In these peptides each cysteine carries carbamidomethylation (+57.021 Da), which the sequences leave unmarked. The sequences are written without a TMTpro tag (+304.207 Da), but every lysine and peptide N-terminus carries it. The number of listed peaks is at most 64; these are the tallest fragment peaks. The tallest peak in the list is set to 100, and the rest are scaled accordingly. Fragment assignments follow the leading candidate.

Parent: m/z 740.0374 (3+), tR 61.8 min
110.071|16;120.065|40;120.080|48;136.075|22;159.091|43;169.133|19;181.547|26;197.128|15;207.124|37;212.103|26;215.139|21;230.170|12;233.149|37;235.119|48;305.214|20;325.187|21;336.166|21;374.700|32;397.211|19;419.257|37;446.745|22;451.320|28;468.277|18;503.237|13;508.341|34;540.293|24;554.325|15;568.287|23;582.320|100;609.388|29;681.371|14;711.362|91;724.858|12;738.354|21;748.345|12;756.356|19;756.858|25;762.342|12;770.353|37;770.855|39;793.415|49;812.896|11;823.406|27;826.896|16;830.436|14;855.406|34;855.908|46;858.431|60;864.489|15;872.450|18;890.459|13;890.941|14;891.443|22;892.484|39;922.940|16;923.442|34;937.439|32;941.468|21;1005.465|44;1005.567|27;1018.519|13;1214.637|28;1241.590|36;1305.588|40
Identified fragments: 120.065: y1 | 233.149: y2 | 419.257: b1 | 582.320: b2 | 711.362: b3 | 858.431: b4 | 1005.465: b5 | 1305.588: b7 | 770.353: b9 2+ | 826.896: b10 2+ | 855.406: b11 2+ | 215.139: y2-H2O | 941.468: b5-CH4SO | 1241.590: b7-CH4SO | 554.325: a2 | 830.436: a4 | 568.287: int. PHLGY | 681.371: int. PHLGYI | 110.071: Imm-H | 120.080: Imm-F | 136.075: Imm-Y | 159.091: Imm-W | 305.214: tag ion | 770.855: b9 2+ M+1 | 855.908: b11 2+ M+1
Plausible peptides:
#1 NYEFM(ox)WNPHLGYILT (very strong, 99%)
Modifications: oxidation on M5 | Molecular formula: C99[13C]7H149N21[15N]2O27S | Calculated monoisotopic mass: 2217.0890 Da | Cleavages seen: 11 of 14 | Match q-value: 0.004 | Source protein: Creatine kinase B-type (Ckb, Q04447) | Residues: 268-282 | Organism: Mus musculus | Neutral mass: 2217.090 Da | Order taken from the database: W6-N7, P8-H9, Y12-I13

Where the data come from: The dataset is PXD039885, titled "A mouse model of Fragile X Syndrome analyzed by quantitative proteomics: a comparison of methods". Organism(s): Mus musculus. Experimental condition: material: cerebellum; tmt mix: wild type and Fmr1 knockout. Digestion was done with trypsin. The instrument in this experiment was Orbitrap Eclipse; ions were fragmented by HCD.